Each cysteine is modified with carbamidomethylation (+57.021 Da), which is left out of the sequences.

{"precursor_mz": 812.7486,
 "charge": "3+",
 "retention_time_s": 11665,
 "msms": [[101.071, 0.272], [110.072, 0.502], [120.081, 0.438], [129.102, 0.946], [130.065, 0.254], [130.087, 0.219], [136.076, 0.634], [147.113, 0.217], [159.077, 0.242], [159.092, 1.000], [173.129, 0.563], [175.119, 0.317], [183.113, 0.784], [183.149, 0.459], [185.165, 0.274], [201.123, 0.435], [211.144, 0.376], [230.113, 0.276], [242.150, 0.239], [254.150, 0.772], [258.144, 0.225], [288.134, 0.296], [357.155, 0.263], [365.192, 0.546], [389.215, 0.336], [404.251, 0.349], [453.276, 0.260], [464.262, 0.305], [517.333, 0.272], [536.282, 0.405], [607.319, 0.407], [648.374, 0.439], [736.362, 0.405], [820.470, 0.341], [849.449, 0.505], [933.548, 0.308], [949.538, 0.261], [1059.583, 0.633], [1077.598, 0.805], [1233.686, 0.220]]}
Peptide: LSAASTWLEDEGVGATTVMLKEK [0.90]
PTMs: none; Formula: C106H174N26O37S; Share of listed intensity explained: 53%; Taxon: Homo sapiens; Precursor neutral mass: 2435.224 Da; Residues the ladder does not order: L1-S2, A3-E11, G12-V13, G14-A15, T16-V18, K21-E22
Matched peaks: y1-H2O (129.102); y1-NH3 (130.087); y1 (147.113); int SA (159.077); W immonium (159.092); a2 (173.129); b2-H2O (183.113); b2 (201.123); int SAA (230.113); b3-H2O (254.150); y2-H2O (258.144); int TW (288.134); y3 (404.251); y4 (517.333); y5 (648.374); y8 (949.538); y10-H2O (1059.583); y10 (1077.598); y12 (1233.686)
Looks chimeric with: VQHVKDIILQSNPLLEAFGNAK [z=3] - b3 (365.192); y4 (389.215); b4 (464.262); y5 (536.282); y6 (607.319); y7 (736.362); b7 (820.470); y8 (849.449); b8 (933.548)

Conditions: In terms of species, the sample is from Homo sapiens. The sample: material: peripheral blood mononuclear cells; treatment: untreated control; extract: cytoplasmic proteins; method: LC-MS/MS, Q Exactive. The digesting enzyme was trypsin. Method used for fragmentation: HCD.